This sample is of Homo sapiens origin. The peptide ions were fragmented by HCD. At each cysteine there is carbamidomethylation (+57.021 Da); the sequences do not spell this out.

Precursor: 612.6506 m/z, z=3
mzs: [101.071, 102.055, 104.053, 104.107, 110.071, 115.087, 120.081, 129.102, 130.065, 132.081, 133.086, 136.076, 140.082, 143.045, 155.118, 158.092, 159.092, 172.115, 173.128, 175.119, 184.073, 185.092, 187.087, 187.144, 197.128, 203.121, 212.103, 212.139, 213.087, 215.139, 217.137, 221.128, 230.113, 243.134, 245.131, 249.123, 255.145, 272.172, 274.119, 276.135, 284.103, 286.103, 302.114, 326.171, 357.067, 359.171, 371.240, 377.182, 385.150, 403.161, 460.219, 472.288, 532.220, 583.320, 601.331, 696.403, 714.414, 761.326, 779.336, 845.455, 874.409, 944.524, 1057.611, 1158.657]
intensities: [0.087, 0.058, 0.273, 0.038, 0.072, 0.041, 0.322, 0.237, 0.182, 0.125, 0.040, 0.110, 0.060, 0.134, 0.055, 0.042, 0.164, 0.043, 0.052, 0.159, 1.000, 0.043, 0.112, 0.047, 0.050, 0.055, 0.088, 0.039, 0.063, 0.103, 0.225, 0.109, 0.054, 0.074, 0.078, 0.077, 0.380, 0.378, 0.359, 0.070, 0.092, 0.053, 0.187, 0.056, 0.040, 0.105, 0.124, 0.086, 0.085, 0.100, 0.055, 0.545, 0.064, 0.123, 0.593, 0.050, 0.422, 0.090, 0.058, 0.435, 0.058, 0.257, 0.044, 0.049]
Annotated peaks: 175.119 = y(1), 272.172 = y(2), 371.240 = y(3), 472.288 = y(4), 601.331 = y(5), 714.414 = y(6), 845.455 = y(7), 944.524 = y(8), 1057.611 = y(9), 1158.657 = y(10), 302.114 = b(2), 403.161 = b(3), 779.336 = b(6), 158.092 = y(1)-NH3, 255.145 = y(2)-NH3, 583.320 = y(5)-H2O, 696.403 = y(6)-H2O, 284.103 = b(2)-H2O, 385.150 = b(3)-H2O, 532.220 = b(4)-H2O, 761.326 = b(6)-H2O, 874.409 = b(7)-H2O, 274.119 = a(2), 187.144 = TL-CO internal, 197.128 = VP internal, 212.103 = QT-H2O internal, 215.139 = TL internal, 217.137 = ML-CO internal, 221.128 = TF-CO internal, 230.113 = QT internal, 243.134 = LE internal, 245.131 = ML internal, 249.123 = TF internal, 276.135 = FQ internal, 359.171 = TFQ-H2O internal, 377.182 = TFQ internal, 101.071 = Imm-Q, 102.055 = Imm-E, 104.053 = Imm-M, 120.081 = Imm-F, 159.092 = Imm-W
Possible peptides:
- DWTFQTLVMLETVPR (0.99)
Modifications: none
Error: +0.7 ppm
Neutral mass: 1834.930 Da
Stretches of unproven order: D1-W2, F4-Q5